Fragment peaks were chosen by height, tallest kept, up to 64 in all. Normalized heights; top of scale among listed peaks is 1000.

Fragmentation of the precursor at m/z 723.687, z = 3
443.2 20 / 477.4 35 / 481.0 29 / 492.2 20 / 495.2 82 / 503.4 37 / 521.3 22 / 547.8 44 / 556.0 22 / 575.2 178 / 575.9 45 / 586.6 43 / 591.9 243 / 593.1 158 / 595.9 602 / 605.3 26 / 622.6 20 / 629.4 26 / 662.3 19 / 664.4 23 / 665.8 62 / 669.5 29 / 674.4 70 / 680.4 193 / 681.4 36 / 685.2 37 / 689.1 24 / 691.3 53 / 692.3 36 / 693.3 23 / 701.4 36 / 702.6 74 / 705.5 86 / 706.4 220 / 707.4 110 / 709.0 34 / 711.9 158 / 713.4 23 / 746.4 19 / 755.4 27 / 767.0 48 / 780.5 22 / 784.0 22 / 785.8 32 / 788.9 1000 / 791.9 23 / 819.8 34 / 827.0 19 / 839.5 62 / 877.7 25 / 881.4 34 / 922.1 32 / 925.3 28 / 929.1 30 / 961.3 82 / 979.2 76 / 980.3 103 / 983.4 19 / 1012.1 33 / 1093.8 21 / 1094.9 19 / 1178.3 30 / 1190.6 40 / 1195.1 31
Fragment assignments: y6 at 701.4, y11 at 1190.6, y11++ at 595.9, y15++ at 788.9, y16++ at 839.5, b5 at 492.2, b10 at 979.2, b6-H3PO4 at 495.2, b6-H2O at 575.2, b19++ or b10-H2O at 961.3
Match: GAS[Phospho]PVTPSTTPPPPTDPQLTK (good)
Chemical formula: C92H150N23O35P
Explained intensity: 44%
Cleavages seen: 4 of 20
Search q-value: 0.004
Taxon: Mus musculus

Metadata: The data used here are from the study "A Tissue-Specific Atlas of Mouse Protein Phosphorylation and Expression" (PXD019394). Sampled organism(s): Mus musculus. Proteins were subjected to digestion with trypsin. Peptides were fragmented with CID and the spectra were recorded on LTQ Orbitrap. Fragment m/z values are accurate only to about 0.5.